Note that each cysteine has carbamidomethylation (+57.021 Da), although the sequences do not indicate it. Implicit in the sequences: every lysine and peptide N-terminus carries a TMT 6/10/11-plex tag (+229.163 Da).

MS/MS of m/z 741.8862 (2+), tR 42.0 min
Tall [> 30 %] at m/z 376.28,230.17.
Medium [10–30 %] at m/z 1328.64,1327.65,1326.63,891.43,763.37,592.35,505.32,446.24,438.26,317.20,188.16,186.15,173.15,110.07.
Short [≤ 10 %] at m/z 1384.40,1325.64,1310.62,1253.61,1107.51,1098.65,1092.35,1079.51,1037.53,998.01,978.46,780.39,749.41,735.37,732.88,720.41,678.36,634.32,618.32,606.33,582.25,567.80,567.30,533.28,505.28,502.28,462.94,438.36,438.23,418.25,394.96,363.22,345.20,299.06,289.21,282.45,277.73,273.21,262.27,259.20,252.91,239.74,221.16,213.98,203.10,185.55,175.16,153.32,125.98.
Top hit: SESTEQSEK (99%)
Mods: only the fixed ones
Theoretical neutral mass: 1481.7615 Da
Backbone bonds with an ion: 8 of 8
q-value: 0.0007
Stretches of unproven order: none
Labelled peaks:
  230.17 intact tag
  289.21 a1
  317.20 b1
  376.28 y1
  418.25 a2
  446.24 b2
  505.28 a3
  505.32 y2
  533.28 b3
  592.35 y3
  606.33 a4
  634.32 b4
  720.41 y4
  732.88 prec-H2O 2+
  735.37 a5
  763.37 b5
  891.43 b6
  978.46 b7
  1037.53 y7
  1079.51 a8
  1107.51 b8

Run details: Species sampled: Homo sapiens. The sample: strain: HuCCT1; material: biliary tract cancer cells; extract: whole proteome. Protease: trypsin. Acquisition instrument: Q Exactive.